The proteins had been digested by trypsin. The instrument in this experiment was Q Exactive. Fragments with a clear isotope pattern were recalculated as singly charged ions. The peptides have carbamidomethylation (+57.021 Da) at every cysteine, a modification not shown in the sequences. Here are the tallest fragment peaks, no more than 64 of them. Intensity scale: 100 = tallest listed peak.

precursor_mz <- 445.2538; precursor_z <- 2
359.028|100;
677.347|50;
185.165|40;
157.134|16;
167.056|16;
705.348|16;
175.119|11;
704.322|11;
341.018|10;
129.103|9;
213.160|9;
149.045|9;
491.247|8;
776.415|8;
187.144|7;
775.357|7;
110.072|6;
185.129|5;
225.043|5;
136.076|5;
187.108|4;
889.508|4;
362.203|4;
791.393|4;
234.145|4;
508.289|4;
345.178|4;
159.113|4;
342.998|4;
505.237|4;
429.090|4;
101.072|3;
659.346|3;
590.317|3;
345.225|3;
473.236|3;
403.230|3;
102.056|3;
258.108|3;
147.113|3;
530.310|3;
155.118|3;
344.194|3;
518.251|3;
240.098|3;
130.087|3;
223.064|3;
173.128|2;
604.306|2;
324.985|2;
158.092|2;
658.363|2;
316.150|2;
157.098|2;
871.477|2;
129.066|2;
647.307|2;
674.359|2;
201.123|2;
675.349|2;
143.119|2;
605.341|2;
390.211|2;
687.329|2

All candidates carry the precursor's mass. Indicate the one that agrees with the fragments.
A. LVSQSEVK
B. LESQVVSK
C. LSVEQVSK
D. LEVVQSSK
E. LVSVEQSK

E, that is, LVSVEQSK.

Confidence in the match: 99%
Peak assignments:
| m/z | ion |
|---|---|
| 147.113 | y(1) |
| 234.145 | y(2) |
| 362.203 | y(3) |
| 491.247 | y(4) |
| 590.317 | y(5) |
| 677.347 | y(6) |
| 776.415 | y(7) |
| 213.160 | b(2) |
| 129.103 | y(1)-H2O |
| 130.087 | y(1)-NH3 |
| 344.194 | y(3)-H2O |
| 345.178 | y(3)-NH3 |
| 473.236 | y(4)-H2O |
| 185.165 | a(2) |
| 316.150 | internal-SVE |
| 101.072 | imm Q |
| 102.056 | imm E |